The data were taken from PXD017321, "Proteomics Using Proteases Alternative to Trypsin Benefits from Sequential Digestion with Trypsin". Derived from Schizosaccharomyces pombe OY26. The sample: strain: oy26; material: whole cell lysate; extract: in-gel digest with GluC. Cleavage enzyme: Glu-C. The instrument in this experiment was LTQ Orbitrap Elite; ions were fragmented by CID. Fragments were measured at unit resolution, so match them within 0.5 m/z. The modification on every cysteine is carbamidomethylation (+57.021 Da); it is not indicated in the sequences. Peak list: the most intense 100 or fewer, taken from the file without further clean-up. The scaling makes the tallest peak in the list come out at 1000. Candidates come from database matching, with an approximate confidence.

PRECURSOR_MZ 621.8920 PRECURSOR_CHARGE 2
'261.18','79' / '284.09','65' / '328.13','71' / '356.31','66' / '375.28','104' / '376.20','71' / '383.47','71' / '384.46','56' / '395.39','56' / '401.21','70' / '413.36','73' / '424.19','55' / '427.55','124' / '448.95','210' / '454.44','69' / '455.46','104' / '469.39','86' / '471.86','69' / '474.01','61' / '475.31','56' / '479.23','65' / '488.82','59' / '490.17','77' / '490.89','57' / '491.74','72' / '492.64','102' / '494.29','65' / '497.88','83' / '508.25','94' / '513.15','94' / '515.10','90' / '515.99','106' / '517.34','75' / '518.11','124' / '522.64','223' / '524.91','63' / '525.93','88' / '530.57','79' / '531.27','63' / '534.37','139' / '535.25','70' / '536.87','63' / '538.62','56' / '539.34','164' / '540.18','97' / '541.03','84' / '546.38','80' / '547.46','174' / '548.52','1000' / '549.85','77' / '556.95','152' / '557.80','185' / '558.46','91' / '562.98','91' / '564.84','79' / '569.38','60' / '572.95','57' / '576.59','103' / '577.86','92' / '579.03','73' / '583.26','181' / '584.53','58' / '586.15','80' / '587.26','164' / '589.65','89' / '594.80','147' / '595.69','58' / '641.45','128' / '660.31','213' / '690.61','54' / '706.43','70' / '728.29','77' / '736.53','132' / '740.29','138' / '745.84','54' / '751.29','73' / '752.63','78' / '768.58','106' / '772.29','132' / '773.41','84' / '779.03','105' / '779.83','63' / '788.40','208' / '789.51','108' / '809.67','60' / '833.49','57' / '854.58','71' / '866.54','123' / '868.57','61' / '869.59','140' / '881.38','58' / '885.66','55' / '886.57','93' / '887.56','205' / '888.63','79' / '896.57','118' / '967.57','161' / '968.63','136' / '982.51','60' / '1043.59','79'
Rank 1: KAGVVKGKTLLE
Reliability: 0.99
Modified residues: none
Chemical formula: C56H103N15O16
Matched intensity: 27%
Bonds covered: 9 of 11
Observed mass: 1241.769 Da
Specificity: one end was not made by the enzyme
Order not shown by the fragments: G3-V4, G7-K8
Assignments: 261.18 is y2+; 328.13 is a4+; 475.31 is y4+; 548.52 is b11++; 557.80 is y11++; 583.26 is b6+; 660.31 is y6+; 768.58 is b8+; 788.40 is y7+; 789.51 is y7+ isotope; 869.59 is b9+; 887.56 is y8+; 888.63 is y8+ isotope; 982.51 is b10+; 1043.59 is y10+